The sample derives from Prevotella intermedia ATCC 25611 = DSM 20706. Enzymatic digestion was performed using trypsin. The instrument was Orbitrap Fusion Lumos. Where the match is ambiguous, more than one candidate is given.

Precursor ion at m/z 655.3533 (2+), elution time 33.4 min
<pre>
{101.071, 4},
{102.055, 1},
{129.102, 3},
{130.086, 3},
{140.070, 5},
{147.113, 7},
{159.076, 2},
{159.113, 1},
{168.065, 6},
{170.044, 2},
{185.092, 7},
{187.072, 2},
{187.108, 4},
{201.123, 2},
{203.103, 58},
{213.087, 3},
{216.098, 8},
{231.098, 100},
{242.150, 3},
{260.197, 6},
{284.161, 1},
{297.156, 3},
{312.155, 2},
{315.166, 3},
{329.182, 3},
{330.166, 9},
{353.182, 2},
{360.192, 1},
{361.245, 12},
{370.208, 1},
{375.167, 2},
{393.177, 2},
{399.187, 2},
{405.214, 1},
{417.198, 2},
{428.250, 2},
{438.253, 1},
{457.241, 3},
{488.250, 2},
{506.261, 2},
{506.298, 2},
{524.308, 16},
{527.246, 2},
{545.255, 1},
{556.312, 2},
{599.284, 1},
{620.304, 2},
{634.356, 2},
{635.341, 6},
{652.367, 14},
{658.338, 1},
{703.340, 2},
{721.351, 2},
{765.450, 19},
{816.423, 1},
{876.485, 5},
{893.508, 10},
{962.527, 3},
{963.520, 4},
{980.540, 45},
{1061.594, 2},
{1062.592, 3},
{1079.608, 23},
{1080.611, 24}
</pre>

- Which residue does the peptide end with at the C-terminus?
  K, that is, lysine.

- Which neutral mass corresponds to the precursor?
  1308.692 Da, which is the difference m/z − 1.00728 multiplied by 2.

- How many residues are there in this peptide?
  The peptide is 11 residues long.

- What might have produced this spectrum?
  TEVSQLQYTLK (confidence 99%)

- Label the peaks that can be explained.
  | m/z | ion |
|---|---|
| 231.098 | b2 |
| 203.103 | a2 |
| 980.540 | y8 |
| 1080.611 | y9 iso1 |
| 1079.608 | y9 |
| 765.450 | y6 |
| 524.308 | y4 |
| 652.367 | y5 |
| 361.245 | y3 |
| 893.508 | y7 |
| 330.166 | b3 |
| 216.098 | internal-SQ |
| 147.113 | y1 |
| 260.197 | y2 |
| 635.341 | y5-NH3 |
| 876.485 | y7-NH3 |
| 187.108 | internal-VS |
| 963.520 | y8-NH3 |
| 101.071 | imm Q |
| 242.150 | internal-QL |
| 129.102 | y1-H2O |
| 329.182 | internal-SQL |
| 457.241 | internal-SQLQ |
| 315.166 | internal-VSQ |
| 297.156 | internal-VSQ-H2O |
| 213.087 | b2-H2O |
| 130.086 | y1-NH3 |
| 962.527 | y8-H2O |
| 1062.592 | y9-NH3 |
| 634.356 | y5-H2O |
| 312.155 | b3-H2O |
| 417.198 | b4 |
| 399.187 | b4-H2O |
| 506.261 | internal-LQYT |
| 375.167 | internal-QYT-H2O |
| 393.177 | internal-QYT |
| 527.246 | b5-H2O |
| 1061.594 | y9-H2O |
| 506.298 | y4-H2O |
| 428.250 | internal-VSQL |
| 438.253 | y7-H2O²⁺ |
| 159.113 | internal-VS-CO |
| 102.055 | imm E |
| 658.338 | b6 |
| 370.208 | internal-QLQ |
| 405.214 | internal-LQY |
| 545.255 | b5 |

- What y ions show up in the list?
  y1, y2, y3, y4, y5, y6, y7, y8 and y9.